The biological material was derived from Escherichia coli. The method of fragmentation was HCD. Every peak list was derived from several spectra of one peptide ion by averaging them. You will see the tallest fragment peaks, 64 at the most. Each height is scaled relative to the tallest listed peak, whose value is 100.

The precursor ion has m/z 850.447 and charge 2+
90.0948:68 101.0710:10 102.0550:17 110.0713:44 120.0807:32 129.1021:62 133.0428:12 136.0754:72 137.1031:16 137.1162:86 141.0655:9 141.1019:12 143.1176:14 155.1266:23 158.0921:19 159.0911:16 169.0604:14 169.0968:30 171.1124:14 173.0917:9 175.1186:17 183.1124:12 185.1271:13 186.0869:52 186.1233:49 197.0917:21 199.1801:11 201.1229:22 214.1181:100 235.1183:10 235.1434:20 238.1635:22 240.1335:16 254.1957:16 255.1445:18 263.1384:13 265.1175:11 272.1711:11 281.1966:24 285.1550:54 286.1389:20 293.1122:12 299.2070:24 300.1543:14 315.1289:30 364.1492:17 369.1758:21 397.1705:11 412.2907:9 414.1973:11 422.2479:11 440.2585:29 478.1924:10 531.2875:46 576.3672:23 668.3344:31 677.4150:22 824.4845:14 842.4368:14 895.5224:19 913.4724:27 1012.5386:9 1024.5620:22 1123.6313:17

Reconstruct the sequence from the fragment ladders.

A neutral mass of 1698.879 Da follows from the precursor at m/z 850.447 with charge 2+.

In the y series, reading runs from the C-terminus and begins at water plus a proton (19.018):
y1 155.1266: +136.1088 = K(+8.01)
y2 254.1957: +99.0691 = V
y? 440.2585: +186.0628 = a mass that would fit W, or A + D, or E + G
y? 576.3672: +136.1087 = K(+8.01)
y? 677.4150: +101.0478 = T
y? 824.4845: +147.0695 = F
y? 895.5224: +71.0379 = A
y? 1024.5620: +129.0396 = E
y? 1123.6313: +99.0693 = V
Last y ion to MH+: 576.26 = a gap, not read here

b ladder as read from the N-terminus, with a proton (1.007) as the base:
b2 214.1181: +213.1108 = a mass that would fit G + R, or N + V
b3 285.1550: +71.0369 = A
b4 414.1973: +129.0423 = E

Joining the ladders at b 414.1973 and y 1123.6313: 163.07 = Y

Partial sequence: <213.1108>AEYVEAFTK[Label:13C(6)15N(2)]<186.0628>VK[Label:13C(6)15N(2)].

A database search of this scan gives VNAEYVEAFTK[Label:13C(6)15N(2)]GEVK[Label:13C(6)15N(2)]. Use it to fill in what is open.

213.1108: VN, 213.111 by calculation
186.0628: GE, 186.064 by calculation
Its calculated mass is 1698.880 Da, and the precursor gives 1698.879.

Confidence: 99%
Labelled peaks:
102.0550 immonium E
120.0807 immonium F
136.0754 immonium Y
137.1162 y1-18
155.1266 y1
186.1233 a2
197.0917 b2-17
214.1181 b2
254.1957 y2
285.1550 b3
286.1389 int GEV
300.1543 int VEA
315.1289 int NAE
364.1492 int AEY
397.1705 b4-17
414.1973 b4
422.2479 y4-18
440.2585 y4
478.1924 int NAEY
576.3672 y5
677.4150 y6
824.4845 y7
895.5224 y8
1024.5620 y9
1123.6313 y10